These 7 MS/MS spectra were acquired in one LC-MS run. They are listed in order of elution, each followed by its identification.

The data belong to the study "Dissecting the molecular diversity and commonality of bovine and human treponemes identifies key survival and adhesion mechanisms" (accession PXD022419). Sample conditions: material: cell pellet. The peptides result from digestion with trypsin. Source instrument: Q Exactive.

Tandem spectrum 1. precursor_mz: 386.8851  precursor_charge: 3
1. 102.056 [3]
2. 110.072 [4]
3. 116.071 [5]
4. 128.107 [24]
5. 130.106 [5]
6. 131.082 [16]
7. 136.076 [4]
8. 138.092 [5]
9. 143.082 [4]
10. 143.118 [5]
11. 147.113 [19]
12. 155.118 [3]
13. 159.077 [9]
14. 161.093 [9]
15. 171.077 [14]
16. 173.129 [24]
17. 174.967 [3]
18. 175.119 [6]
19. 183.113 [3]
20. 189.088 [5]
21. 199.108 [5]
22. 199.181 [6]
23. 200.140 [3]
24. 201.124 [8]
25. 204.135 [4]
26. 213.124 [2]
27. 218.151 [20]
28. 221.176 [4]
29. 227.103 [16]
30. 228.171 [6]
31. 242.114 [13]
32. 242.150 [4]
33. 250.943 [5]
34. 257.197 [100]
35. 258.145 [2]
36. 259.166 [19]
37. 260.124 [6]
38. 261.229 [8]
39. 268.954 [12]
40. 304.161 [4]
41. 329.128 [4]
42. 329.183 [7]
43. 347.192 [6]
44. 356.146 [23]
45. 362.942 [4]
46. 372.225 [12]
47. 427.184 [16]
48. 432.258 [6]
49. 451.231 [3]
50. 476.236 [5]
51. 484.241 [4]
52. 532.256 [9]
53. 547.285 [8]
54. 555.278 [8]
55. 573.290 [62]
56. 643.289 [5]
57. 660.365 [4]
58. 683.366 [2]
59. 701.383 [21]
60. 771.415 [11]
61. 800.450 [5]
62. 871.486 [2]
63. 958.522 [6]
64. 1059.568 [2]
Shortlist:
- VTSAVKPEEAK | 99%
Precursor mass error: +3.7 ppm
Peak labels: 102.056 is immonium E | 147.113 is y1 | 173.129 is a2 | 183.113 is b2-H2O | 200.140 is y2-H2O | 201.124 is b2 | 218.151 is y2 | 242.114 is int TSA-H2O | 258.145 is int SAV | 260.124 is int TSA | 329.183 is y3-H2O | 347.192 is y3 | 356.146 is int PEE | 427.184 is int PEEA | 476.236 is y4 | 484.241 is int KPEE | 555.278 is y5-H2O | 573.290 is y5 | 701.383 is y6 | 800.450 is y7 | 871.486 is y8 | 958.522 is y9 | 1059.568 is y10

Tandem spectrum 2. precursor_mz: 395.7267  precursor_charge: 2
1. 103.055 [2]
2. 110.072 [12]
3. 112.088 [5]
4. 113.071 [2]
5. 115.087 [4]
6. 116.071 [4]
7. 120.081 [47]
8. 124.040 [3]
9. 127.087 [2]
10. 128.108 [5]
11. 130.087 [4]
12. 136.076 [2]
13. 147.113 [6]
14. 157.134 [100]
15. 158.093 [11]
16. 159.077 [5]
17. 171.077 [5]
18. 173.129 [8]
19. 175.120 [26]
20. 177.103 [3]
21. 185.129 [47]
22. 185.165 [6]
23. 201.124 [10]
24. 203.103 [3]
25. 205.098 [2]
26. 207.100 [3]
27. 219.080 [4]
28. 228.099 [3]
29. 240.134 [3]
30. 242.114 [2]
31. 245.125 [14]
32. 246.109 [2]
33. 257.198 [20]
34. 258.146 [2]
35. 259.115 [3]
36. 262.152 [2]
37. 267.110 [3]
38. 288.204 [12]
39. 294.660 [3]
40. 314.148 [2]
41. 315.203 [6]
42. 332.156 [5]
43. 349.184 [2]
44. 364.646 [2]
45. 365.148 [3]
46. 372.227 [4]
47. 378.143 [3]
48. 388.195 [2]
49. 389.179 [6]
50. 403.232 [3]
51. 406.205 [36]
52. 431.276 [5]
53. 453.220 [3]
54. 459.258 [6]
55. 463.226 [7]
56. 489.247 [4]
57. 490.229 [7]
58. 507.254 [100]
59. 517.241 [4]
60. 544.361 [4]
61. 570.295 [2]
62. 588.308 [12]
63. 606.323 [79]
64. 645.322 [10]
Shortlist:
- ALVTGSSR | 99%
Precursor mass error: +5.5 ppm
Peak labels: 112.088 is immonium R-NH3 | 157.134 is a2 | 158.093 is y1-NH3 | 159.077 is int TG | 173.129 is int VT-CO | 175.120 is y1 | 185.129 is b2 | 201.124 is int VT | 228.099 is int TGS-H2O | 240.134 is int VTG-H2O | 245.125 is y2-NH3 | 246.109 is int TGS | 258.146 is int VTG | 262.152 is y2 | 294.660 is y6-H2O 2+ | 332.156 is y3-NH3 | 349.184 is y3 | 388.195 is y4-H2O | 389.179 is y4-NH3 | 406.205 is y4 | 489.247 is y5-H2O | 490.229 is y5-NH3 | 507.254 is y5 | 588.308 is y6-H2O | 606.323 is y6
Another precursor seems to contribute: FGESGPAK/2 at m/z 396.70, with 147.113 is y1 | 205.098 is b2 | 315.203 is y3 | 372.227 is y4 | 459.258 is y5 | 645.322 is y7

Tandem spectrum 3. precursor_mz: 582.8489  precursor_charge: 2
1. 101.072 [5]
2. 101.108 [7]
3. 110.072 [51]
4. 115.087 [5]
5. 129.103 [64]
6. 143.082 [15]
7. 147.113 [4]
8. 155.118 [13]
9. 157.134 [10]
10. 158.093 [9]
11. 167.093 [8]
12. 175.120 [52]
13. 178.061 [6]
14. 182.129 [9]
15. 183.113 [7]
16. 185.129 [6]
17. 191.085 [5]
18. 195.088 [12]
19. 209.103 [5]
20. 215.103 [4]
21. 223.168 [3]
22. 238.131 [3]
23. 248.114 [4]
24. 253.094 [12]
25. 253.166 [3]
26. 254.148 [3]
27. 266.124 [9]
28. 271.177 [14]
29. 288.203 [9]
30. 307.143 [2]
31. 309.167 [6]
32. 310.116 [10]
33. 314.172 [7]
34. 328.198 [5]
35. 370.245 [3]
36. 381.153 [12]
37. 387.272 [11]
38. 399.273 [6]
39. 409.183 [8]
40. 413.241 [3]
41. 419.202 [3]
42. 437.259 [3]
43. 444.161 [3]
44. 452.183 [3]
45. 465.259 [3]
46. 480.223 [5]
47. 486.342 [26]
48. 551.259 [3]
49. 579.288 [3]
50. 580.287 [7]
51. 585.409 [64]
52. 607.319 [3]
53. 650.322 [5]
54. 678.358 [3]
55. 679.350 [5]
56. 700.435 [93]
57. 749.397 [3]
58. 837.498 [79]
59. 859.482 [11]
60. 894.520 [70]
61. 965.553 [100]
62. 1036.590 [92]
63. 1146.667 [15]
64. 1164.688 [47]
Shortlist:
- KAAGHDVVVLR | 99%
Precursor mass error: +4.9 ppm
Peak labels: 101.108 is a1 | 110.072 is immonium H | 115.087 is int AA-CO | 143.082 is int AA | 158.093 is y1-NH3 | 167.093 is int GH-CO | 175.120 is y1 | 182.129 is b2-H2O | 183.113 is b2-NH3 | 195.088 is int GH | 215.103 is int DV | 253.094 is int HD | 253.166 is b3-H2O | 254.148 is b3-NH3 | 266.124 is int AGH | 271.177 is b3 | 288.203 is y2 | 310.116 is int GHD | 314.172 is int DVV | 328.198 is b4 | 370.245 is y3-NH3 | 381.153 is int AGHD | 387.272 is y3 | 409.183 is int GHDV | 413.241 is int DVVV | 465.259 is b5 | 486.342 is y4 | 580.287 is b6 | 585.409 is y5 | 679.350 is b7 | 700.435 is y6 | 837.498 is y7 | 859.482 is b9-H2O | 894.520 is y8 | 965.553 is y9 | 1036.590 is y10 | 1164.688 is p

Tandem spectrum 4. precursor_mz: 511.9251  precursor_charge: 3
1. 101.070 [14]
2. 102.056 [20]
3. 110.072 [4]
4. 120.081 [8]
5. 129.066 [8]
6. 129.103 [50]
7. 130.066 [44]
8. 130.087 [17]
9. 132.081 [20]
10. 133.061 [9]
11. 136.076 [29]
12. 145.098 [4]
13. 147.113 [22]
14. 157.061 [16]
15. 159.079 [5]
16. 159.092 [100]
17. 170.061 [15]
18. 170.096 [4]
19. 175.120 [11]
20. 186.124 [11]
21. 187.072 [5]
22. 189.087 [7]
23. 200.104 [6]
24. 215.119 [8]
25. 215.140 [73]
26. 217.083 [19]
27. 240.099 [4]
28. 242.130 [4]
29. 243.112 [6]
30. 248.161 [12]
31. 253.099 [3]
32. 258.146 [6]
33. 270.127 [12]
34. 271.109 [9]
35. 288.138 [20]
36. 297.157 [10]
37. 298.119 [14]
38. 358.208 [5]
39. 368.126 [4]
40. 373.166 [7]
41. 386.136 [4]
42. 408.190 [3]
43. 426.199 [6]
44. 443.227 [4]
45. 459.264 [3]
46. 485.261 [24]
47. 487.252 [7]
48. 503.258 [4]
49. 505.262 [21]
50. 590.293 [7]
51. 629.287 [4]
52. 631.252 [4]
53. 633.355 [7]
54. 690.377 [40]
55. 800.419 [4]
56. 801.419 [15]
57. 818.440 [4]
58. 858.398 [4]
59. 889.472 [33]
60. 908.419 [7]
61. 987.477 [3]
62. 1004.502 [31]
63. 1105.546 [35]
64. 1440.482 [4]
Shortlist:
- IEWTDAQGKEQTK | 99%
Precursor mass error: +4.2 ppm
Peak labels: 101.070 is immonium Q | 102.056 is immonium E | 129.103 is y1-H2O | 130.087 is y1-NH3 | 147.113 is y1 | 159.092 is immonium W | 186.124 is int GK | 187.072 is int DA | 189.087 is int TD-CO | 200.104 is int AQ | 215.140 is a2 | 217.083 is int TD | 248.161 is y2 | 258.146 is int KE | 358.208 is y3-H2O | 443.227 is int QGKE | 487.252 is y4-H2O | 505.262 is y4 | 633.355 is y5 | 690.377 is y6 | 800.419 is y7-H2O | 801.419 is y7-NH3 | 818.440 is y7 | 889.472 is y8 | 987.477 is y9-NH3 | 1004.502 is y9 | 1105.546 is y10

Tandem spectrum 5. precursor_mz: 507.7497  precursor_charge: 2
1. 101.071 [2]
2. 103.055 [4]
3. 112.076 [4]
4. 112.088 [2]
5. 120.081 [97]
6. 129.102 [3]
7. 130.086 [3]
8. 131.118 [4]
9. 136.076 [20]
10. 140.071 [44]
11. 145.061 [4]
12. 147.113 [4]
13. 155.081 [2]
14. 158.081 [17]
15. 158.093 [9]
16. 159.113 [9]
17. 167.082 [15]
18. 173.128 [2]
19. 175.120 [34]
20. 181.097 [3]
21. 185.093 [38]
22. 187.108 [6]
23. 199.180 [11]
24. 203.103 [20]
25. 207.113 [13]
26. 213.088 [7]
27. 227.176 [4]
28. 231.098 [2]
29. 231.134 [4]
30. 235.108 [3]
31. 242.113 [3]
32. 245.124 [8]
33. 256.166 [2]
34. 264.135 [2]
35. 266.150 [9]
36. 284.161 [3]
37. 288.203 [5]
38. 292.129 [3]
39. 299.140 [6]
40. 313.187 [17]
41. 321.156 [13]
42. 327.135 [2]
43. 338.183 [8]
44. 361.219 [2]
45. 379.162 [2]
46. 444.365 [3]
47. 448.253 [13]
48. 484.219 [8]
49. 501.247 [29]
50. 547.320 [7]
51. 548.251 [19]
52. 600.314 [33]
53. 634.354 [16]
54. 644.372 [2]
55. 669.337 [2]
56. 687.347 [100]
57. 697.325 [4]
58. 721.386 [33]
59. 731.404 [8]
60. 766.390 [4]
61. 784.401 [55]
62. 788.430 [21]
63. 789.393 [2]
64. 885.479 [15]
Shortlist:
- ETPSVYYR | 99%
Precursor mass error: +3.0 ppm
Peak labels: 112.088 is immonium R-NH3 | 136.076 is immonium Y | 158.093 is y1-NH3 | 159.113 is int SV-CO | 167.082 is int PS-H2O | 175.120 is y1 | 185.093 is int PS | 187.108 is int SV | 203.103 is a2 | 213.088 is b2-H2O | 231.098 is b2 | 266.150 is int PSV-H2O | 284.161 is int PSV | 299.140 is int YY-CO | 321.156 is y2-NH3 | 327.135 is int YY | 338.183 is y2 | 484.219 is y3-NH3 | 501.247 is y3 | 600.314 is y4 | 669.337 is y5-H2O | 687.347 is y5 | 766.390 is y6-H2O | 784.401 is y6

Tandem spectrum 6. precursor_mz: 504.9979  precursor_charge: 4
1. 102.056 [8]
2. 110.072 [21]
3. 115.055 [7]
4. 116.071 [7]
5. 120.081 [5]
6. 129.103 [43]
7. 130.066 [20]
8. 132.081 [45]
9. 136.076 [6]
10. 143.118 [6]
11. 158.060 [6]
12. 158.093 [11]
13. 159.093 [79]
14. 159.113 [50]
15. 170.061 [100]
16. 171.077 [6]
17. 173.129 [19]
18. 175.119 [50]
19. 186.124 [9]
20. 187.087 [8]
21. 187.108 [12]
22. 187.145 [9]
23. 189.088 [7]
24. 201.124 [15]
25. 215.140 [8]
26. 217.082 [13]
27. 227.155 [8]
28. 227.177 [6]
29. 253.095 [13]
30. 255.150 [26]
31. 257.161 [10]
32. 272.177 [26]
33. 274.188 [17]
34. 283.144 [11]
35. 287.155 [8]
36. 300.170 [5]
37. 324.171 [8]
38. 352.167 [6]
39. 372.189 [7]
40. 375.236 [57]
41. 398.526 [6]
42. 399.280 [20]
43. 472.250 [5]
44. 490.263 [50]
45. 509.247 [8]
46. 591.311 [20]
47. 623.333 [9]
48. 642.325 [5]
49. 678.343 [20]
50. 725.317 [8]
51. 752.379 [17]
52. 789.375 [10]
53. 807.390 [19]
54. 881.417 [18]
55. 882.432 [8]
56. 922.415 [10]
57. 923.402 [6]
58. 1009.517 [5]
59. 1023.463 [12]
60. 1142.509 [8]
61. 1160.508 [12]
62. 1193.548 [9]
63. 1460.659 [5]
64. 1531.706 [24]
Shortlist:
- WLSVAGKDHTDESTDTVR | 99%
Precursor mass error: +3.8 ppm
Peak labels: 102.056 is immonium E | 110.072 is immonium H | 158.093 is y1-NH3 | 159.093 is immonium W | 159.113 is int SV-CO | 171.077 is int ST-H2O | 173.129 is int LS-CO | 175.119 is y1 | 186.124 is int GK | 187.108 is int SV | 189.088 is int ST | 201.124 is int LS | 217.082 is int TD | 253.095 is int DH | 257.161 is y2-NH3 | 272.177 is a2 | 274.188 is y2 | 287.155 is y5-H2O 2+ | 300.170 is b2 | 372.189 is int AGKD | 375.236 is y3 | 472.250 is y4-H2O | 490.263 is y4 | 591.311 is y5 | 678.343 is y6 | 789.375 is y7-H2O | 807.390 is y7 | 922.415 is y8 | 1023.463 is y9 | 1142.509 is y10-H2O | 1460.659 is y13 | 1531.706 is y14

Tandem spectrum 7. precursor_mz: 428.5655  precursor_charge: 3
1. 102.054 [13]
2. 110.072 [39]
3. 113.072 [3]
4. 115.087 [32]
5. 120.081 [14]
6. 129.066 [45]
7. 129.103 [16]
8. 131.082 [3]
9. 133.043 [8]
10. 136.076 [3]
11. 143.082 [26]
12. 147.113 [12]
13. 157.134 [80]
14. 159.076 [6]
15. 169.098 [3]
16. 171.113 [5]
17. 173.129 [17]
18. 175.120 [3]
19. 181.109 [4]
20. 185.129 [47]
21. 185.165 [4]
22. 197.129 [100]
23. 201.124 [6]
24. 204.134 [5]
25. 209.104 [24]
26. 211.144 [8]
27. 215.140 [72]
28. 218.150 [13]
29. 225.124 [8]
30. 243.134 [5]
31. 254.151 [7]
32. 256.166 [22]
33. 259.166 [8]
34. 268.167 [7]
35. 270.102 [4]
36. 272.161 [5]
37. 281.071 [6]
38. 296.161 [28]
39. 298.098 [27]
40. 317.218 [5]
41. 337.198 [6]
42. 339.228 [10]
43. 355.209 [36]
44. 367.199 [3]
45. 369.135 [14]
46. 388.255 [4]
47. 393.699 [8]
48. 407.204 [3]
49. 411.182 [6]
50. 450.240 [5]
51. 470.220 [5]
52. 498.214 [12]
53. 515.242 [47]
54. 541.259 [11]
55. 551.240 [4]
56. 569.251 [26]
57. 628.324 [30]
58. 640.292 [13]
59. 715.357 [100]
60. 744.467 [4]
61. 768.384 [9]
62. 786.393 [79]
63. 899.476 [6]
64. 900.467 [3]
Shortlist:
- EIAALASLC(+57.02)HAK | 99%
Precursor mass error: +3.4 ppm
Peak labels: 102.054 is a1 | 110.072 is immonium H | 115.087 is int AA-CO | 129.103 is y1-H2O | 131.082 is int AS-CO | 133.043 is immonium C(cam) | 143.082 is int AA | 147.113 is y1 | 157.134 is int IA-CO | 159.076 is int AS | 181.109 is int HA-CO | 185.129 is int IA | 201.124 is y2-NH3 | 209.104 is int HA | 215.140 is a2 | 218.150 is y2 | 225.124 is b2-H2O | 243.134 is b2 | 254.151 is int LAS-H2O | 256.166 is int IAA | 270.102 is int C(+57.02)H-CO | 272.161 is int LAS | 296.161 is b3-H2O | 298.098 is int C(+57.02)H | 337.198 is y3-H2O | 355.209 is y3 | 367.199 is b4-H2O | 369.135 is int C(+57.02)HA | 393.699 is y7 2+ | 411.182 is int LC(+57.02)H | 450.240 is y8 2+ | 498.214 is y4-NH3 | 515.242 is y4 | 628.324 is y5 | 715.357 is y6 | 768.384 is y7-H2O | 786.393 is y7 | 899.476 is y8